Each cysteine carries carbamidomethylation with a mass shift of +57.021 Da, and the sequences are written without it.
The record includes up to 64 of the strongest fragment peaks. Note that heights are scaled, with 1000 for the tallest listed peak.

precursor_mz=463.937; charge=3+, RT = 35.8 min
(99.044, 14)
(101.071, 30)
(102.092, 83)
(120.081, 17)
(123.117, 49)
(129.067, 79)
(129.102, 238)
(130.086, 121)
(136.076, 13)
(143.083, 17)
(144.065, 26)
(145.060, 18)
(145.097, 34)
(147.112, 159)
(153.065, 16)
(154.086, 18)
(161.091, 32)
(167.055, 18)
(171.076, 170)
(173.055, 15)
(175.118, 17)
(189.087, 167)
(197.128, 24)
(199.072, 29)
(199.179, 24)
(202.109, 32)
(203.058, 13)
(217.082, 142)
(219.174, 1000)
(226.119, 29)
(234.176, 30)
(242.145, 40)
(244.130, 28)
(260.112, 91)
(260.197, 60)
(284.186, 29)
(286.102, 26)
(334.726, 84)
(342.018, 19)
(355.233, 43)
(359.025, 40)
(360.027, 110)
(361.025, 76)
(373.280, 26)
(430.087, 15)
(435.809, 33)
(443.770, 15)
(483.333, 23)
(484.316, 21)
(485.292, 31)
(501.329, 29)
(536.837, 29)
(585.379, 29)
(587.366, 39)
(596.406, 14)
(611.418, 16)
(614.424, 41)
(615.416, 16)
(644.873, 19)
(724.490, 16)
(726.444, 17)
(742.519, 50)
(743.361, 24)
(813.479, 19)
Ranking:
- TDTSDKKLQLIK [99%]
Modified residues: none; Elemental formula: C60H108N16O21; Theoretical neutral mass: 1388.7875 Da; Intensity explained: 32%; Backbone bonds with an ion: 9 of 11; Protein: 14-3-3 protein theta (Ywhaq, P68254); Residues whose order the peaks leave open: S4-D5, L8-Q9
Fragment matches: 101.071: imm(Q) | 129.102: y1-H2O | 130.086: y1-NH3 | 147.112: y1 | 189.087: a2 | 199.072: b2-H2O | 217.082: b2 | 260.197: y2 | 355.233: internal LQL | 373.280: y3 | 435.809: y7++ | 484.316: y4-NH3 | 536.837: y9++ | 587.366: y10++ | 614.424: y5 | 644.873: y11++ | 742.519: y6

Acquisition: The sample was taken from Mus musculus. Sample details: material: cerebral cortex; genotype: Cre control; sex: male; time: 3 months of age; extract: anti-14-3-3θ immunoprecipitation. Cleaved with trypsin. Instrument used: LTQ Orbitrap Velos. Fragmentation used: HCD.